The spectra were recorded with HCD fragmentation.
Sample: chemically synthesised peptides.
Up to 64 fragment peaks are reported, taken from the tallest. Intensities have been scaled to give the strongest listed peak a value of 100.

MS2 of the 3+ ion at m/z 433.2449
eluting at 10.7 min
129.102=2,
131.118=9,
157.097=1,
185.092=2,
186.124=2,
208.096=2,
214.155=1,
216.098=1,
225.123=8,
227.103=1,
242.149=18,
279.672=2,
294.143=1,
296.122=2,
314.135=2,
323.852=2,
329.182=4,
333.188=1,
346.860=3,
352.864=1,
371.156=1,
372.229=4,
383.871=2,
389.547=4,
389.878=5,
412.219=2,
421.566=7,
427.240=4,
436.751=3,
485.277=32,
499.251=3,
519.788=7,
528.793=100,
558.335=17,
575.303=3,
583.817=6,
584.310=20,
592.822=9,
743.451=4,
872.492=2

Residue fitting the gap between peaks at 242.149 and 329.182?
The residue mass of serine (S) is 87.032, which matches the gap of 87.033.

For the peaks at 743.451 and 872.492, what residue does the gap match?
The gap amounts to 129.041; the matching residue is glutamate (E) at residue mass 129.043.

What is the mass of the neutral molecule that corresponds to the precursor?
1296.713 Da, the result of (m/z minus 1.00728) times 3.

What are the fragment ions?
y_3 (333.188) | y_5 (558.335) | y_5^2 (279.672) | y_7 (743.451) | y_7^2 (372.229) | y_8 (872.492) | y_8^2 (436.751) | y_9^2 (485.277) | y_9^3 (323.852) | y_10^2 (528.793) | y_10^3 (352.864) | y_11^2 (592.822) | b_2 (242.149) | b_3 (329.182) | y_10-H2O^2 (519.788) | y_11-H2O^2 (583.817) | y_11-NH3^2 (584.310) | b_2-NH3 (225.123) | a_2 (214.155) | precursor-H2O^3 (427.240) | internal SP-CO (157.097) | internal SP (185.092) | internal GK (186.124) | internal QS (216.098) | internal PE (227.103) | internal SPE-H2O (296.122) | internal SPE (314.135) | internal SPEG (371.156) | internal PEGK (412.219)

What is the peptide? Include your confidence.
1. LQSPEGKPKTGR | very high